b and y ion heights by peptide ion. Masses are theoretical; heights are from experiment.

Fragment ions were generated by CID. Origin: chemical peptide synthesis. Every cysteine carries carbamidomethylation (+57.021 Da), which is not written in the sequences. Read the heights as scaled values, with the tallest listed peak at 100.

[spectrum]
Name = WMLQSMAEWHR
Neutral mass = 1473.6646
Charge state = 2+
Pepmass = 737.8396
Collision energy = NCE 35
|mz|Int.|ion|
|-----|-----|-----|
|312.1779|13|y2|
|318.1271|29|b2|
|415.1923|1|y6^2|
|431.2112|14|b3|
|498.2572|43|y3|
|522.7376|4|y8^2|
|559.2697|9|b4|
|579.2797|72|y9^2|
|627.2997|31|y4|
|644.7999|20|y10^2|
|646.3018|7|b5|
|698.3369|51|y5|
|777.3422|5|b6|
|829.3774|34|y6|
|848.3793|3|b7|
|916.4094|100|y7|
|977.4219|7|b8|
|1044.4680|63|y8|
|1157.5520|56|y9|
|1163.5012|5|b9|
|1288.5925|3|y10|
|1300.5602|20|b10|

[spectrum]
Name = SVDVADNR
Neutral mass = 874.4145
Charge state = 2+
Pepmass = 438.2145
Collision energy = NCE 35
|mz|Int.|ion|
|-----|-----|-----|
|175.1190|3|y1|
|187.1077|17|b2|
|238.1166|1|y4^2|
|287.6508|2|y5^2|
|289.1619|6|y2|
|302.1347|8|b3|
|345.1643|4|y6^2|
|394.6985|3|y7^2|
|401.2031|100|b4|
|404.1888|11|y3|
|472.2402|7|b5|
|475.2259|26|y4|
|574.2944|10|y5|
|587.2672|5|b6|
|689.3213|72|y6|
|701.3101|2|b7|
|788.3897|1|y7|

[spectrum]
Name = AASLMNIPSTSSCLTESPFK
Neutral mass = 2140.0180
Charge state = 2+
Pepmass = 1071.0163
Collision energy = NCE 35
|mz|Int.|ion|
|-----|-----|-----|
|391.2340|2|y3|
|474.2381|2|b5|
|478.2660|3|y4|
|588.2810|1|b6|
|607.3086|1|y5|
|672.3110|1|y12^2|
|701.3651|21|b7|
|708.3563|2|y6|
|720.8374|1|y13^2|
|777.3795|1|y14^2|
|798.4178|2|b8|
|834.4009|1|y15^2|
|885.4499|2|b9|
|899.9211|2|y16^2|
|956.4632|3|y17^2|
|981.4710|1|y8|
|986.4976|6|b10|
|999.9792|6|y18^2|
|1035.4977|5|y19^2|
|1155.5350|5|y10|
|1160.5616|1|b12|
|1256.5828|3|y11|
|1343.6147|3|y12|
|1433.6763|2|b14|
|1440.6675|100|y13|
|1534.7240|1|b15|
|1553.7516|8|y14|
|1663.7666|3|b16|
|1667.7946|5|y15|
|1750.7986|1|b17|
|1798.8350|1|y16|
|1994.9198|1|b19|
|1998.9510|1|y18|

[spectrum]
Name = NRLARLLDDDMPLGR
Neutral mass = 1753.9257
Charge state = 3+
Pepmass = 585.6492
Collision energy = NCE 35
|mz|Int.|ion|
|-----|-----|-----|
|173.1159|1|y3^2|
|175.1190|4|y1|
|221.6423|2|y4^2|
|228.1399|1|b4^2|
|232.1404|2|y2|
|271.1513|7|b2|
|287.1625|6|y5^2|
|306.1904|9|b5^2|
|345.2245|5|y3|
|362.7325|3|b6^2|
|384.2354|4|b3|
|402.1895|2|y7^2|
|419.2745|8|b7^2|
|442.2773|26|y4|
|455.2725|12|b4|
|476.7880|65|b8^2|
|516.2449|3|y9^2|
|534.3015|59|b9^2|
|573.3177|100|y5|
|591.8149|29|b10^2|
|611.3736|2|b5|
|650.8375|2|y11^2|
|657.3351|17|b11^2|
|686.3561|8|y12^2|
|688.3447|38|y6|
|705.8616|2|b12^2|
|724.4576|1|b6|
|742.8981|32|y13^2|
|762.4036|15|b13^2|
|790.9143|16|b14^2|
|803.3716|30|y7|
|837.5417|1|b7|
|918.3986|8|y8|
|952.5687|1|b8|
|1031.4827|3|y9|
|1067.5956|1|b9|
|1144.5667|2|y10|
|1182.6226|1|b10|

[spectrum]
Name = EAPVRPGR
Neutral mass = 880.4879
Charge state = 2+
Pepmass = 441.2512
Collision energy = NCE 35
|mz|Int.|ion|
|-----|-----|-----|
|175.1190|7|y1|
|201.0870|8|b2|
|232.1404|1|y2|
|243.1508|2|y4^2|
|277.1583|1|b5^2|
|298.1397|1|b3|
|325.6847|3|b6^2|
|329.1932|18|y3|
|341.2114|48|y6^2|
|354.1954|5|b7^2|
|376.7299|100|y7^2|
|397.2082|10|b4|
|485.2943|1|y4|
|553.3093|9|b5|
|584.3627|5|y5|
|650.3621|1|b6|
|681.4155|5|y6|
|707.3835|5|b7|